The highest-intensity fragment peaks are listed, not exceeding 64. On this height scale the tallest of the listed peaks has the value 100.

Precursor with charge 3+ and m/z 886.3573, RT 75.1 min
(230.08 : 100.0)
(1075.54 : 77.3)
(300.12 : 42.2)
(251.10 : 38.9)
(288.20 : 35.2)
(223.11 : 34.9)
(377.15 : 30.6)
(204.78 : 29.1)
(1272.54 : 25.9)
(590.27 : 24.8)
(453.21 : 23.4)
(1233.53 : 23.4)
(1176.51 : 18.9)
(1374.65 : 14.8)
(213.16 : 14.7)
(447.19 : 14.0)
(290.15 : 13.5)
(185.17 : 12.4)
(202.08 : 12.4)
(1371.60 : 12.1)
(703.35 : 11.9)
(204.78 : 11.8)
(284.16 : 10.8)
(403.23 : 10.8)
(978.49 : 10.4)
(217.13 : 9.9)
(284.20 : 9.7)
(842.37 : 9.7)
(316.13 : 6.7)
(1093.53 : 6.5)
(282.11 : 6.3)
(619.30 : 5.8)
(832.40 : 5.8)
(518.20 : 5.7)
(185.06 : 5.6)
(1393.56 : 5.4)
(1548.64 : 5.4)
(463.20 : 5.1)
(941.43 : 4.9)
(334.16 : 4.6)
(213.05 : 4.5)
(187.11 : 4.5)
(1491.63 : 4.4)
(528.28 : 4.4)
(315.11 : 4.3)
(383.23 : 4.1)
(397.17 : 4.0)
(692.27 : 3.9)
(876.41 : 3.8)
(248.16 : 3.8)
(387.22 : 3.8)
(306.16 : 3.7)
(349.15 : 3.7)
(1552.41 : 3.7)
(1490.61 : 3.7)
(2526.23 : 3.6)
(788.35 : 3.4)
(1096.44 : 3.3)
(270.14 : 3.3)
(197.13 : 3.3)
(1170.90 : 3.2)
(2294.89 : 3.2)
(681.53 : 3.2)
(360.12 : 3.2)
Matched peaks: 202.08 a(2), 213.05 b(2)-NH3, 230.08 b(2), 290.15 y(2), 315.11 internal GPC(cam), 349.15 a(3), 360.12 b(3)-NH3, 377.15 b(3), 453.21 y(3), 463.20 internal FWE, 590.27 y(4), 692.27 b(5), 703.35 y(5), 832.40 y(6), 1176.51 y(9), 1233.53 y(10), 1393.56 y(11), 1490.61 y(12), 1491.63 y(12) iso1
Top hit: DNFWEMGETGPC(cam)GPC(cam)SEIHYDR [99%]
Mods: carbamidomethylation on C12 and carbamidomethylation on C15; Molecular formula: C112H157N31O39S3; Precursor error: +3.1 ppm

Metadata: Digestion protease: trypsin. The instrument used was Q Exactive.